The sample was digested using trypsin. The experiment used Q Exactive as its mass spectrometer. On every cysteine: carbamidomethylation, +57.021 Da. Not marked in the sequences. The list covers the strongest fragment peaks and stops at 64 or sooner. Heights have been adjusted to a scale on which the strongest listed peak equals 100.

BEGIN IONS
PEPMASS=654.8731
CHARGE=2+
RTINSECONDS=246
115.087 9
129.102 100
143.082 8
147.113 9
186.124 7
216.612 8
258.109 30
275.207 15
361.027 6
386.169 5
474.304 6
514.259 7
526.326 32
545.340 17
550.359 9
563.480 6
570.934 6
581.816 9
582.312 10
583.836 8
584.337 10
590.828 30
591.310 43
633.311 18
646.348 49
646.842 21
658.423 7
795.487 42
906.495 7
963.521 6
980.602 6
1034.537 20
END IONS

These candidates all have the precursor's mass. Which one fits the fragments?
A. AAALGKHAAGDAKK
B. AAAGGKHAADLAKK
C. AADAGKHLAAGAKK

C fits best.

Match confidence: 99%
Assigned peaks:
- y1, 147.113
- y2, 275.207
- y5, 474.304
- y6, 545.340
- y7, 658.423
- y8, 795.487
- y10, 980.602
- y11(2+), 526.326
- y12(2+), 583.836
- b2, 143.082
- b3, 258.109
- b5, 386.169
- b6, 514.259
- b10, 906.495
- b12, 1034.537
- b13(2+), 581.816
- y1-H2O, 129.102
- b7-H2O, 633.311
- a2, 115.087
- p-NH3(2+), 646.348
- int. GK, 186.124
- y12(2+) iso1, 584.337